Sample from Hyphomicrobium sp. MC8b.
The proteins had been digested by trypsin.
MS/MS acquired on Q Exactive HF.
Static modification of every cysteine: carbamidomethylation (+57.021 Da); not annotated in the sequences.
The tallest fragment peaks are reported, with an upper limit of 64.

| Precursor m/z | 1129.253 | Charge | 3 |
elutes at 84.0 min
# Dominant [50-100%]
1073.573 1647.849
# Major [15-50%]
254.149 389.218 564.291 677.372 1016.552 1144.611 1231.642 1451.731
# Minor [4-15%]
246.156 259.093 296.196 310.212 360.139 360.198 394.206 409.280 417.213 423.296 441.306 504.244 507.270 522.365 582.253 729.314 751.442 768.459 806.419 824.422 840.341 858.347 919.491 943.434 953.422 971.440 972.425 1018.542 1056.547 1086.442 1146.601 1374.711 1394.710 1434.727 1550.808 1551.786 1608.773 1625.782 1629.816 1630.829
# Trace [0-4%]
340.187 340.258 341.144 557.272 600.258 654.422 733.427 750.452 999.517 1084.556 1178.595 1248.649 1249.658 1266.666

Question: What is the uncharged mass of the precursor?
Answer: The m/z less the proton mass (1.00728), all multiplied by 3, is 3384.737 Da.

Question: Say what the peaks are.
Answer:
- 246.156: y2
- 254.149: int(PVG)
- 259.093: int(EE)
- 310.212: int(IPV)
- 340.187: int(EIP)
- 340.258: b3
- 341.144: int(NPE)
- 360.139: int(TEE)
- 360.198: y3
- 417.213: int(PVGY)
- 423.296: b4-H2O
- 441.306: b4
- 504.244: int(PVGYS)
- 507.270: y4
- 522.365: b5-H2O
- 564.291: y5
- 654.422: b6
- 677.372: y6
- 750.452: b7-H2O
- 751.442: b7-NH3
- 768.459: b7
- 806.419: y7
- 824.422: y16 2+
- 919.491: y8
- 999.517: y9-NH3
- 1016.552: y9
- 1056.547: y10-NH3
- 1073.573: y10
- 1144.611: y11
- 1178.595: b12-NH3
- 1231.642: y12
- 1248.649: b13-H2O
- 1249.658: b13-NH3
- 1266.666: b13
- 1394.710: y13
- 1451.731: y14
- 1550.808: y15
- 1608.773: b16-NH3
- 1625.782: b16
- 1629.816: y16-H2O
- 1630.829: y16-NH3
- 1647.849: y16

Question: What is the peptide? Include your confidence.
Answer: LILTVNNPEGGSATEEIPVGYSAGPLEIGFNAR
Conf.: 0.99

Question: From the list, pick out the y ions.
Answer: y2, y3, y4, y5, y6, y7, y8, y9, y10, y11, y12, y13, y14, y15 and y16.